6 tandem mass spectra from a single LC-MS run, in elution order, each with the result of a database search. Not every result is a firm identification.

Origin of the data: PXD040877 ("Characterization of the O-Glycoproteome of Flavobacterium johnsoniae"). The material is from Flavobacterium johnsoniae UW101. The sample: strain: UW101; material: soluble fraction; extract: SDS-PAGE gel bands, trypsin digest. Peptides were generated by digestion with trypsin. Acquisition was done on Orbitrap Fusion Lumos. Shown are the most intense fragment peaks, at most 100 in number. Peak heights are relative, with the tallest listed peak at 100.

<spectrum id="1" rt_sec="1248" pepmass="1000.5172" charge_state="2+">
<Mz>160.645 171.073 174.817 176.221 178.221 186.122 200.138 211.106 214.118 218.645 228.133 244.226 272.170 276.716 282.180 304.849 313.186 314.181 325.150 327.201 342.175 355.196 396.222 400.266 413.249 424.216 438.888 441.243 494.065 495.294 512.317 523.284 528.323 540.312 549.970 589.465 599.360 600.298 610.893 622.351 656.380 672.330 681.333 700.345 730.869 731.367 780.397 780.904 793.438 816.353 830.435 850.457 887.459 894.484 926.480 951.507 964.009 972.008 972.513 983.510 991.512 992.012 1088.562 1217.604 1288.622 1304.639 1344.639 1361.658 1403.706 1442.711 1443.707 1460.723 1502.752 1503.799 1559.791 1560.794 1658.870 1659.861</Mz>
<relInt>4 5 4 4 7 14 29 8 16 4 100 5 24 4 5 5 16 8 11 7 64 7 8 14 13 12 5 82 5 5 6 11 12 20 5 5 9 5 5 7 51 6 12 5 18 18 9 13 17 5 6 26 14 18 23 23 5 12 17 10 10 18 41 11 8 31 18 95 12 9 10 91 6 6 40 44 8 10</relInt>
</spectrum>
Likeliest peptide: NLNVVVGSEH[+57.0215]THGAQKPR - about even; alternatively NLNVVVGSEHTH[+57.0215]GAQKPR - less likely
The peaks do not settle the modification site.
Assigned peaks, taking the likeliest candidate: 186.122 [int NV-CO]; 200.138 [a2]; 211.106 [b2-NH3]; 214.118 [int NV]; 228.133 [b2]; 272.170 [y2]; 313.186 [int NVV]; 314.181 [a3]; 325.150 [b3-NH3]; 327.201 [int LNV]; 342.175 [b3]; 400.266 [y3]; 413.249 [a4]; 424.216 [b4-NH3]; 441.243 [b4]; 512.317 [a5]; 523.284 [b5-NH3]; 528.323 [y4]; 540.312 [b5]; 599.360 [y5]; 600.298 [y10-H2O(2+)]; 622.351 [b6-NH3]; 656.380 [y6]; 672.330 [y12-H2O(2+)]; 681.333 [y12(2+)]; 730.869 [y13(2+)]; 731.367 [y13(2+)+i]; 780.397 [y14(2+)]; 780.904 [y14(2+)+i]; 793.438 [y7]; 894.484 [y8]; 991.512 [parent-H2O(2+)]; 992.012 [parent-NH3(2+)]; 1088.562 [y9]; 1217.604 [y10]; 1304.639 [y11]; 1361.658 [y12]; 1442.711 [y13-H2O]; 1443.707 [y13-NH3]; 1460.723 [y13]; 1559.791 [y14]; 1560.794 [y14+i]; 1658.870 [y15]; 1659.861 [y15+i]

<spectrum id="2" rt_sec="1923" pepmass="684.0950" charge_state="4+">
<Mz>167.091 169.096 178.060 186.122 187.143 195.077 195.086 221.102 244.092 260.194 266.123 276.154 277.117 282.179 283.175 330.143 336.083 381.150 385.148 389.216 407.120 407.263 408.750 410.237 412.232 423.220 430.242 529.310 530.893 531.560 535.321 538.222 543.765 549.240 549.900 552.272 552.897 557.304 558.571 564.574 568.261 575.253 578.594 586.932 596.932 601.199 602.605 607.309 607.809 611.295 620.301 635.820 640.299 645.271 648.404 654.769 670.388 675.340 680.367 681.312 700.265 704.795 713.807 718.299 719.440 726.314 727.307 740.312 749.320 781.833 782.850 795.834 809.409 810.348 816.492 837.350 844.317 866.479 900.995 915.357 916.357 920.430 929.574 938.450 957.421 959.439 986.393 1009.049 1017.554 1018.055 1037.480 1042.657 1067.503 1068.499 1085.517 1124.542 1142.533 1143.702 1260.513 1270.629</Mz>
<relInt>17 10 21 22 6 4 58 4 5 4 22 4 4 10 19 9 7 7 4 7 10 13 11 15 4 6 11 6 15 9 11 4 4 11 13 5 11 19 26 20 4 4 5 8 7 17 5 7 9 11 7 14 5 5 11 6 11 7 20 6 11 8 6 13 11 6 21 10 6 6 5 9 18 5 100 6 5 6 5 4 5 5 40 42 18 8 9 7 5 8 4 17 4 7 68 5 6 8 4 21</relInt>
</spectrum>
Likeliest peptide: GHADGM[+31.9898]VSGAAHTTQHTILPALQFIK - highly likely
Assigned peaks: 167.091 [a2]; 169.096 [int PA]; 195.086 [b2]; 244.092 [int ADG]; 260.194 [y2]; 266.123 [b3]; 282.179 [int LPA]; 336.083 [int DGM[+31.9898]]; 381.150 [b4]; 385.148 [b8-H2O(2+)]; 389.216 [int LQF]; 407.120 [int ADGM[+31.9898]]; 407.263 [y3]; 408.750 [y7(2+)]; 410.237 [int PALQ]; 530.893 [b16(3+)]; 535.321 [y4]; 557.304 [int PALQF]; 564.574 [b17(3+)]; 601.199 [b6]; 648.404 [y5]; 670.388 [int PALQFI]; 700.265 [b7]; 718.299 [b15-H2O(2+)]; 719.440 [y6]; 727.307 [b15(2+)]; 795.834 [b16(2+)]; 816.492 [y7]; 837.350 [b17-H2O(2+)]; 844.317 [b9]; 900.995 [y16-H2O(2+)]; 915.357 [b10]; 916.357 [b10+i]; 929.574 [y8]; 959.439 [b19(2+)]; 986.393 [b11]; 1009.049 [y19-NH3(2+)]; 1017.554 [y19(2+)]; 1018.055 [y19(2+)+i]; 1042.657 [y9]; 1143.702 [y10]

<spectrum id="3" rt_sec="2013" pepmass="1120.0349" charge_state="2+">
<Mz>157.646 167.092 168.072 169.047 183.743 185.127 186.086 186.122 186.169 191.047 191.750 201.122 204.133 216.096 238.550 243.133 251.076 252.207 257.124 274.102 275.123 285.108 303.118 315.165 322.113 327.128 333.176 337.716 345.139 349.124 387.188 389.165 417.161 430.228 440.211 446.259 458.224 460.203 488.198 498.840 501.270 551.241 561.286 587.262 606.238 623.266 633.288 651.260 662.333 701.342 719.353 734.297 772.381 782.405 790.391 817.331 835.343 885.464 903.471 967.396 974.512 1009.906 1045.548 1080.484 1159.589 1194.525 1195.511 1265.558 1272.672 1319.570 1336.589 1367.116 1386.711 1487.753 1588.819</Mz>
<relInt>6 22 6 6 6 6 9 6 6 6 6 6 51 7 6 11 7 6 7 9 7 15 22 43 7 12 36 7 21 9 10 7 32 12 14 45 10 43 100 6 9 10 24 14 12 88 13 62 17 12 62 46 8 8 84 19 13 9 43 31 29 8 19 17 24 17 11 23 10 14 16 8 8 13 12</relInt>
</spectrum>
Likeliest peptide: [+27.9949]-HHNAYTTNLNAAIAGTDLEGK - highly likely
Assigned peaks: 185.127 [int AI]; 186.086 [int NA]; 186.122 [y2-H2O]; 204.133 [y2]; 216.096 [int TN]; 243.133 [int LE]; 257.124 [int NAA]; 274.102 [int GTD]; 275.123 [a2]; 285.108 [b2-H2O]; 303.118 [b2]; 315.165 [y3-H2O]; 333.176 [y3]; 345.139 [int AGTD]; 387.188 [int GTDL]; 389.165 [a3]; 417.161 [b3]; 430.228 [int TTNL]; 446.259 [y4]; 460.203 [a4]; 488.198 [b4]; 561.286 [y5]; 623.266 [a5]; 633.288 [b11(2+)]; 651.260 [b5]; 662.333 [y6]; 701.342 [y7-H2O]; 719.353 [y7]; 734.297 [b6-H2O]; 772.381 [y8-H2O]; 790.391 [y8]; 835.343 [b7-H2O]; 885.464 [y9-H2O]; 903.471 [y9]; 967.396 [b8]; 974.512 [y10]; 1045.548 [y11]; 1080.484 [b9]; 1159.589 [y12]; 1194.525 [b10]; 1265.558 [b11]; 1272.672 [y13]; 1319.570 [b12-NH3]; 1336.589 [b12]; 1386.711 [y14]; 1487.753 [y15]; 1588.819 [y16]

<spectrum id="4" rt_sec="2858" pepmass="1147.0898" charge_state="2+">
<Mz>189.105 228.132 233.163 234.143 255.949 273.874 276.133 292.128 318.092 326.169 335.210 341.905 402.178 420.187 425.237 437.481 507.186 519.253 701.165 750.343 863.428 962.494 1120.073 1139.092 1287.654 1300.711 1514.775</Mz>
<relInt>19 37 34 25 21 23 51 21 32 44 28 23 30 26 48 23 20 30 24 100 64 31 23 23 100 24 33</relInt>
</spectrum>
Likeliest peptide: no reliable match

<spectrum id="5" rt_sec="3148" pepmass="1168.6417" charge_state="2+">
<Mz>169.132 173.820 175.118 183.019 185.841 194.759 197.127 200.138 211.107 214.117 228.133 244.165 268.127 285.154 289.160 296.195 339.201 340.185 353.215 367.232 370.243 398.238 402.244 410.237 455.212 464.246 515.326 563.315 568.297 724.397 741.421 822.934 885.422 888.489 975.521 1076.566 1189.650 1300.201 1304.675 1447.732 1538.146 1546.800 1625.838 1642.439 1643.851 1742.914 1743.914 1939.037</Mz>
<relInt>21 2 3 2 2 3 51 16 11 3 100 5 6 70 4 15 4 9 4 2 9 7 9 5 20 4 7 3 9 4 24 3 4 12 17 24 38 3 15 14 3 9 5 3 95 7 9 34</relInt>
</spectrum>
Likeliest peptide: NLGIPVVPVE[+14.0157]DITSFPEILGGR - highly likely
Assigned peaks: 169.132 [int PV-CO]; 175.118 [y1]; 197.127 [int PV]; 200.138 [a2]; 211.107 [b2-NH3]; 228.133 [b2]; 268.127 [b3-NH3]; 285.154 [b3]; 289.160 [y3]; 296.195 [int PVV]; 340.185 [int PVE[+14.0157]]; 367.232 [int GIPV]; 370.243 [a4]; 398.238 [b4]; 402.244 [y4]; 455.212 [int PVE[+14.0157]D]; 515.326 [y5]; 568.297 [int PVE[+14.0157]DI]; 724.397 [y7-NH3]; 741.421 [y7]; 888.489 [y8]; 975.521 [y9]; 1076.566 [y10]; 1189.650 [y11]; 1304.675 [y12]; 1447.732 [y13]; 1546.800 [y14]; 1625.838 [y15-H2O]; 1643.851 [y15]; 1742.914 [y16]; 1743.914 [y16+i]; 1939.037 [y18]

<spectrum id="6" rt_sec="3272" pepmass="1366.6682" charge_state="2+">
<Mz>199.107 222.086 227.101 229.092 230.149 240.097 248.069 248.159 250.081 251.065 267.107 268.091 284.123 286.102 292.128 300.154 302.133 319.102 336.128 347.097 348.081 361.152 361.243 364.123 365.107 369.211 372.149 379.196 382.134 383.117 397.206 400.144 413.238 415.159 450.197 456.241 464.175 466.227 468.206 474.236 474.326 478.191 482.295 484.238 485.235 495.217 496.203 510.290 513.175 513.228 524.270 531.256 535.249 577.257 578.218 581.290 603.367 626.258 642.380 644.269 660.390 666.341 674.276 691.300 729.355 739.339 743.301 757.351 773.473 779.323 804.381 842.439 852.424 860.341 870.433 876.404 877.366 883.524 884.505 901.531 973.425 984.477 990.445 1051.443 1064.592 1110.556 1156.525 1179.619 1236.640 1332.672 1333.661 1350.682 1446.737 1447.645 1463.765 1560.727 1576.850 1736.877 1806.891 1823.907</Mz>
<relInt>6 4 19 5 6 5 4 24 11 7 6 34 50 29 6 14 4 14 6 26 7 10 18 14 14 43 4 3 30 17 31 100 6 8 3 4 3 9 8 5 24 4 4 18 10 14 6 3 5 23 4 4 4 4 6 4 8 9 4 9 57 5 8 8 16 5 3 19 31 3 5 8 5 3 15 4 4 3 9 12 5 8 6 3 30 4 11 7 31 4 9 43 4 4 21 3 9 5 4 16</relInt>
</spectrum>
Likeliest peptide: [+42.0106]-ENNLPEGISC[+57.0215]LINGDYQIGELLTK - more likely than not
Assigned peaks: 199.107 [int PE-CO]; 227.101 [int PE]; 229.092 [int NN]; 230.149 [y2-H2O]; 248.069 [int SC[+57.0215]]; 248.159 [y2]; 268.091 [b2-H2O]; 284.123 [int PEG]; 286.102 [b2]; 292.128 [int YQ]; 300.154 [int EGI]; 361.152 [int ISC[+57.0215]]; 361.243 [y3]; 372.149 [a3]; 382.134 [b3-H2O]; 383.117 [b3-NH3]; 397.206 [int LPEG]; 400.144 [b3]; 413.238 [int IGEL]; 464.175 [int GDYQ]; 474.236 [int ISC[+57.0215]L]; 474.326 [y4]; 484.238 [int PEGIS]; 485.235 [a4]; 495.217 [b4-H2O]; 496.203 [b4-NH3]; 513.228 [b4]; 603.367 [y5]; 642.380 [y6-H2O]; 644.269 [int PEGISC[+57.0215]]; 660.390 [y6]; 773.473 [y7]; 779.323 [b7-NH3]; 883.524 [y8-H2O]; 884.505 [y8-NH3]; 901.531 [y8]; 1064.592 [y9]; 1110.556 [y20(2+)]; 1179.619 [y10]; 1236.640 [y11]; 1332.672 [y12-H2O]; 1333.661 [y12-NH3]; 1350.682 [y12]; 1446.737 [y13-NH3]; 1463.765 [y13]; 1576.850 [y14]; 1736.877 [y15]; 1806.891 [y16-NH3]; 1823.907 [y16]